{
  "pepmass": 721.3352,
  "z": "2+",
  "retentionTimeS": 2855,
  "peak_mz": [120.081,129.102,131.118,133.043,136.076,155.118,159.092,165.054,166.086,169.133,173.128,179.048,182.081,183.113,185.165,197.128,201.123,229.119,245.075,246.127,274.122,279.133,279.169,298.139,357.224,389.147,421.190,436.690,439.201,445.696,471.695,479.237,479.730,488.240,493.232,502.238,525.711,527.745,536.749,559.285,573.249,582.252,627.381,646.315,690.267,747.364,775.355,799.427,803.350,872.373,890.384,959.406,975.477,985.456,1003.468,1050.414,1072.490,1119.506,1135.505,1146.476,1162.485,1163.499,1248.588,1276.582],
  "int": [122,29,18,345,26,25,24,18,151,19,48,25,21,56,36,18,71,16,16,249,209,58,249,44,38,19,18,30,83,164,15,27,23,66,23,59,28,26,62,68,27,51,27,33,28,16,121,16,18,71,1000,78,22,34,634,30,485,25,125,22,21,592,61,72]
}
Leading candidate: SIRSDSEDIC(+57.02)LF
Posterior probability: 0.99
Modifications: carbamidomethylation on C10
Theoretical neutral mass: 1440.6555 Da
Error: +0.2 ppm
Cleavages seen: 9 of 11
Neutral mass: 1440.656 Da
Specificity: one end was not made by the enzyme
Residues whose order the peaks leave open: S1-I2, S4-D5
Marked peaks:
- 120.081: immonium F
- 133.043: immonium C(cam)
- 166.086: y1
- 173.128: a2
- 183.113: b2-H2O
- 201.123: b2
- 229.119: internal DI
- 245.075: internal ED
- 246.127: internal IC(+57.02)-CO
- 274.122: internal IC(+57.02)
- 279.169: y2
- 357.224: b3
- 389.147: internal DIC(+57.02)
- 421.190: y3-H2O
- 436.690: b8-H2O 2+
- 439.201: y3
- 445.696: b8 2+
- 493.232: b9-H2O 2+
- 502.238: b9 2+
- 559.285: b5
- 573.249: b10-H2O 2+
- 582.252: b10 2+
- 646.315: b6
- 747.364: a7
- 775.355: b7
- 872.373: b8-H2O
- 890.384: b8
- 975.477: a9
- 985.456: b9-H2O
- 1003.468: b9
- 1135.505: a10
- 1146.476: b10-NH3
- 1163.499: b10
- 1248.588: a11
- 1276.582: b11

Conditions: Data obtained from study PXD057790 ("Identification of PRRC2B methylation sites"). Material from Homo sapiens was analysed. Anti-HA immunoprecipitation from HEK 293T cells; S-trap digestion with chymotrypsin, reduction and alkylation, Oasis HLB cleanup; nanoAcquity nanoLC on Q Exactive Plus, DDA Top10; Proteome Discoverer search for arginine methylation. The sample: strain: HEK 293T; extract: chymotrypsin digest. Protein cleavage by chymotrypsin. The fragmentation method was HCD.